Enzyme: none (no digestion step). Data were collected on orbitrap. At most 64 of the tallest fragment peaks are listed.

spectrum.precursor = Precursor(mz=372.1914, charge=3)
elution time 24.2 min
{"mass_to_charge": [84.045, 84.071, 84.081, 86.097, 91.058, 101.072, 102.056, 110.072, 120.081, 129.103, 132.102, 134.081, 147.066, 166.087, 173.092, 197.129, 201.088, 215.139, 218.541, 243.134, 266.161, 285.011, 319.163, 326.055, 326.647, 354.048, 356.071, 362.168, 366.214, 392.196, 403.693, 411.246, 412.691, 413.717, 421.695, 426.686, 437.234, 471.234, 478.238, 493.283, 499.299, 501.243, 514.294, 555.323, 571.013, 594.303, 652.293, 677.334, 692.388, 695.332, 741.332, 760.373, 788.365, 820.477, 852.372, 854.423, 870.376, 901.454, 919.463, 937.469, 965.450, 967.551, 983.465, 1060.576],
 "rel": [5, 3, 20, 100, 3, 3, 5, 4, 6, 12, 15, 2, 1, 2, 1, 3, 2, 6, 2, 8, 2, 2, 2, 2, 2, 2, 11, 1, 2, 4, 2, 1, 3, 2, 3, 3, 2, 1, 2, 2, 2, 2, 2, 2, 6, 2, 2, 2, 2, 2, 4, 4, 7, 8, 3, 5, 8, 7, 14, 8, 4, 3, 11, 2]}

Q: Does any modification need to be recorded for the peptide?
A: Yes, as follows: oxidation on M3.

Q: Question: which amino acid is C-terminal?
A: That is leucine or isoleucine (L/I).

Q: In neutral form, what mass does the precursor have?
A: (m/z − 1.00728) × 3 = 1113.552 Da.

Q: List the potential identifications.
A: IEM(ox)HKQAEI (prob. 95%)

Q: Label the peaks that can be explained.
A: {"immonium E-H2O": 84.045, "immonium K-NH3": 84.081, "immonium L/I": 86.097, "immonium Q": 101.072, "immonium E": 102.056, "immonium H": 110.072, "y1": 132.102, "internal-AE-CO": 173.092, "internal-AE": 201.088, "a2": 215.139, "b2": 243.134, "internal-HK": 266.161, "b5-H2O^2": 319.163, "b6^2": 392.196, "y8^2": 501.243, "b7": 854.423, "b8-CH4SO": 919.463, "b8-H2O": 965.450, "b8": 983.465}